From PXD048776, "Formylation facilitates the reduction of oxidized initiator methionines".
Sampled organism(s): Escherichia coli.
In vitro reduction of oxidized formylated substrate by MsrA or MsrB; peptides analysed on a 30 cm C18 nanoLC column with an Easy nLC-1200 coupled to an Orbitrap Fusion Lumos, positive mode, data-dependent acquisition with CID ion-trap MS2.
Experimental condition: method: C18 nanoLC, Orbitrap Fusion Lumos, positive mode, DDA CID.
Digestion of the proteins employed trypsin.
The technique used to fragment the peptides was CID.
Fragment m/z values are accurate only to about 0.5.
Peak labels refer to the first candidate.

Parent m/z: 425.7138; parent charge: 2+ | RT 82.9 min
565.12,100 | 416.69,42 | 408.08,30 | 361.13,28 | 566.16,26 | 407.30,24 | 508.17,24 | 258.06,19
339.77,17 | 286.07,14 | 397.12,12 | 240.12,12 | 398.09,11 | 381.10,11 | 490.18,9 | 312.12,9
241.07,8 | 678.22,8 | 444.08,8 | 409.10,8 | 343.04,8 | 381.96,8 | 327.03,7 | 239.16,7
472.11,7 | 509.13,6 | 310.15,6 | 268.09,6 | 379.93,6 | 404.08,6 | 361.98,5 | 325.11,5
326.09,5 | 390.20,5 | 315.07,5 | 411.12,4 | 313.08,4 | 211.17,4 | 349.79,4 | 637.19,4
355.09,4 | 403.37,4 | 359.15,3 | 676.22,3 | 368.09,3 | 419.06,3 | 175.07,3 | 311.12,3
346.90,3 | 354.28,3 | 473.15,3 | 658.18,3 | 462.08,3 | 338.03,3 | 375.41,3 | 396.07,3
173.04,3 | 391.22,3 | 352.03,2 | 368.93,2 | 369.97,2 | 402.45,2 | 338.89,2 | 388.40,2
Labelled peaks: 173.04 = b2 | 175.07 = y1 | 258.06 = a3 | 268.09 = b3-H2O | 286.07 = b3 | 325.11 = b4-H2O | 339.77 = y5^2+ | 343.04 = b4 | 361.13 = y2 | 361.98 = y2 isotope | 416.69 = p-H2O^2+ | 472.11 = b5-H2O | 490.18 = b5 or y3-H2O | 508.17 = y3 | 509.13 = y3 isotope | 565.12 = y4 | 566.16 = y4 isotope | 658.18 = b6-H2O | 676.22 = b6 | 678.22 = y5
Likeliest peptide: N(+0.98)GLGFWR
Match confidence: firm, 98%
Could also be: none in contention
Formula: C40H55N11O10 | Error: -0.3 ppm | Matched intensity: 56% | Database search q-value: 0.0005 | Source protein: Fatty acid oxidation complex subunit alpha (fadB, P21177) | Location: 585-591 | Neutral mass: 849.413 Da